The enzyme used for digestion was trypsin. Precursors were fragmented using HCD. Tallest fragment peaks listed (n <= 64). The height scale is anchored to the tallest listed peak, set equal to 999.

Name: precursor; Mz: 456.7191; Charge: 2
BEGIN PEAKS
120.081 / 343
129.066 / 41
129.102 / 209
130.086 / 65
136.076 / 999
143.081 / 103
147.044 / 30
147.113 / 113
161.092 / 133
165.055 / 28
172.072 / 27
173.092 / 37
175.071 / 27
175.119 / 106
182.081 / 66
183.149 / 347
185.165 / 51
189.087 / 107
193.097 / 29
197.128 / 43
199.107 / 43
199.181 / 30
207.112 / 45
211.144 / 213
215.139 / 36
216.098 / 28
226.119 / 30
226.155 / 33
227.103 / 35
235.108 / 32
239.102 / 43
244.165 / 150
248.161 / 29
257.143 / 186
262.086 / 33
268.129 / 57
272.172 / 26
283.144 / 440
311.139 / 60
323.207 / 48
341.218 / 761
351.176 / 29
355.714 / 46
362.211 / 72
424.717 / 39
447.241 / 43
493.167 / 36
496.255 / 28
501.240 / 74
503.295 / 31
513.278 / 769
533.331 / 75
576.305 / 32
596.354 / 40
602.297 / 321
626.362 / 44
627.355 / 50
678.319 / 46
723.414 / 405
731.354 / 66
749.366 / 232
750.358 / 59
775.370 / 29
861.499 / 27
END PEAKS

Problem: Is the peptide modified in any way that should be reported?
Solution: Yes, it carries carbamidomethylation on C4.

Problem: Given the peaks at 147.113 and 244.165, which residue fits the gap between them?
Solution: Taking the difference yields 97.052, in agreement with proline (P), residue mass 97.053.

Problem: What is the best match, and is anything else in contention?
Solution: YFTC[Carbamidomethyl]PPK, 99%

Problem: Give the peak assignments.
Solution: F immonium = 120.081, y1-H2O = 129.102, y1-NH3 = 130.086, Y immonium = 136.076, y1 = 147.113, y2-H2O = 226.155, y2 = 244.165, internal TC[Carbamidomethyl] = 262.086, a2 = 283.144, b2 = 311.139, y3-H2O = 323.207, y3 = 341.218, y5 = 602.297, y6-H2O = 731.354, y6 = 749.366

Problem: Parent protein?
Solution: Tubulin-folding cofactor B (Tbcb, A0A2B4RRA6), residues 212 to 218.

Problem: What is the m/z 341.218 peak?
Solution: m/z 341.218 corresponds to y3, i.e. the last 3 residues (PPK), charge 1+.

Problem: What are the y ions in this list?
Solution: y1, y2, y3, y5 and y6.